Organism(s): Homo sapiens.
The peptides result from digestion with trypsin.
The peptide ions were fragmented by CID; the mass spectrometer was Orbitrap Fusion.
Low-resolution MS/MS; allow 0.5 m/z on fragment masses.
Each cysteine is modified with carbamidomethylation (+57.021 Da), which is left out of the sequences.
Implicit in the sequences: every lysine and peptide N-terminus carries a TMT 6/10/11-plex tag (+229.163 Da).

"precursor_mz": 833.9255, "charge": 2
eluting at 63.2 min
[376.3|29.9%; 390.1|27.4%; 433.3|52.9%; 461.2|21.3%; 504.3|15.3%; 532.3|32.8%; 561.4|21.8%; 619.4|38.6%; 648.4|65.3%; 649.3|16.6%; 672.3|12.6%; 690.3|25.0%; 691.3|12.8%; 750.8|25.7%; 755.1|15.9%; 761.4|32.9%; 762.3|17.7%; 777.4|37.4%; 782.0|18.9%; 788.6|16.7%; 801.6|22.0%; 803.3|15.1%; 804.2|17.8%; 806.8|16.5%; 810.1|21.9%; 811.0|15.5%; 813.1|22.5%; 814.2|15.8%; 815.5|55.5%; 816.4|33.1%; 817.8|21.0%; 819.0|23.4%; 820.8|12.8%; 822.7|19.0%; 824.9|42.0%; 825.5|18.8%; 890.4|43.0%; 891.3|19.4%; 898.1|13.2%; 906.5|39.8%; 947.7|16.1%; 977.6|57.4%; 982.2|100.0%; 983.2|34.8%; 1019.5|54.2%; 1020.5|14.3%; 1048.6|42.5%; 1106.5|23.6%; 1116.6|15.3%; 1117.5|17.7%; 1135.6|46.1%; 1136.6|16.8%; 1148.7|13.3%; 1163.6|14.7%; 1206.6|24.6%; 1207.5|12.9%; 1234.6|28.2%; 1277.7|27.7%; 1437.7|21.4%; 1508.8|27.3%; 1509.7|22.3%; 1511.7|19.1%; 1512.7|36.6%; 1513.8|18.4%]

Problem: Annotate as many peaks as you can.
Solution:
y1: 376.3
y2: 433.3
y4: 561.4
y5: 648.4
y6: 777.4
y7: 906.5
y8: 977.6
y9: 1048.6
y10: 1135.6
y11: 1206.6
y12: 1277.7
b1: 390.1
b2: 461.2
b3: 532.3
b4: 619.4
b5: 690.3
b6: 761.4
b7: 890.4
b8: 1019.5
b9: 1106.5
b10: 1163.6
b11: 1234.6
b5-18: 672.3
y3 or a3: 504.3
precursor-18(2+): 824.9
y5+i: 649.3
b5+i: 691.3
b6+i: 762.3
b7+i: 891.3
b8+i: 1020.5
y10+i: 1136.6
y11+i: 1207.5

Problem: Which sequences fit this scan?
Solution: CAASAAEESGAGK - confident